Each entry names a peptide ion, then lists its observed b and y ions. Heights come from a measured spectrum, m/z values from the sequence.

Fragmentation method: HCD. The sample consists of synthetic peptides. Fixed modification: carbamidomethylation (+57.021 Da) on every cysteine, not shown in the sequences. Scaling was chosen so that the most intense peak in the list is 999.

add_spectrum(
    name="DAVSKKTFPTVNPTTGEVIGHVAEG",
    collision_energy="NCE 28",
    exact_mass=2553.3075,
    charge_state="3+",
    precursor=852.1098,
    MZ=[187.071, 205.082, 286.140, 373.172, 512.246, 538.293, 569.268, 585.293, 587.827, 629.362, 633.820, 644.848, 682.352, 690.841, 693.375, 743.899, 781.420, 794.422, 839.426, 877.478, 887.455, 910.463, 967.484, 1068.532, 1090.571, 1091.579, 1169.580, 1174.647, 1175.624, 1266.632, 1288.690],
    h=[795, 110, 310, 150, 157, 175, 473, 108, 357, 134, 999, 917, 417, 162, 198, 275, 316, 274, 136, 330, 167, 133, 511, 465, 98, 92, 209, 193, 171, 561, 226],
    ion=["b2", "y2", "b3", "b4", "y5", "b10^2+", "y6", "y12^2+", "b11^2+", "b6", "y13^2+", "b12^2+", "y7", "y14^2+", "b13^2+", "b14^2+", "y8", "b15^2+", "y17^2+", "b8", "b17^2+", "y9", "y10", "y11", "b21^2+", "y21^2+", "y12", "b11", "b23^2+", "y13", "b12"]
)

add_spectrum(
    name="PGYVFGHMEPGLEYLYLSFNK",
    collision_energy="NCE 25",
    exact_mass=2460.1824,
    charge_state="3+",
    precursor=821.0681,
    MZ=[147.113, 155.081, 318.145, 408.224, 417.213, 495.256, 509.726, 558.253, 586.763, 608.340, 643.305, 707.827, 722.380, 771.404, 789.358, 845.900, 884.488, 1018.445, 1022.995, 1047.551, 1072.530, 1154.061, 1176.594, 1443.752],
    h=[169, 247, 299, 175, 235, 487, 446, 141, 290, 412, 305, 795, 999, 968, 993, 508, 514, 762, 334, 440, 177, 210, 327, 303],
    ion=["y1", "b2", "b3", "y3", "b4", "y4", "b9^2+", "b10^2+", "b11^2+", "y5", "b12^2+", "b13^2+", "y12^2+", "y6", "b14^2+", "b15^2+", "y7", "b9", "y17^2+", "y8", "y18^2+", "y19^2+", "y9", "y12"]
)

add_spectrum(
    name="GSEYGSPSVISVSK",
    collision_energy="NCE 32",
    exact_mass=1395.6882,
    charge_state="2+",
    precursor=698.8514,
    MZ=[145.061, 147.113, 234.145, 274.103, 333.213, 408.745, 420.245, 533.329, 632.398, 719.430, 816.483, 903.515, 960.536, 1123.599],
    h=[187, 435, 363, 306, 86, 220, 414, 273, 113, 117, 999, 226, 760, 313],
    ion=["b2", "y1", "y2", "b3", "y3", "y8^2+", "y4", "y5", "y6", "y7", "y8", "y9", "y10", "y11"]
)

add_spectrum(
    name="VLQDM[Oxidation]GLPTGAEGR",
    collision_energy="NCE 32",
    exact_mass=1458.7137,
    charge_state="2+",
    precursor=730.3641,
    MZ=[175.119, 213.160, 232.140, 341.218, 344.175, 361.183, 432.220, 456.245, 489.242, 590.289, 624.288, 660.302, 680.830, 687.342, 773.386, 800.426, 857.448, 1004.483, 1119.510, 1247.568],
    h=[20, 72, 78, 28, 14, 41, 16, 26, 73, 33, 17, 24, 14, 999, 15, 51, 204, 73, 147, 54],
    ion=["y1", "b2", "y2", "b3", "y7^2+", "y3", "y4", "b4", "y5", "y6", "y12^2+", "b6", "y13^2+", "y7", "b7", "y8", "y9", "y10", "y11", "y12"]
)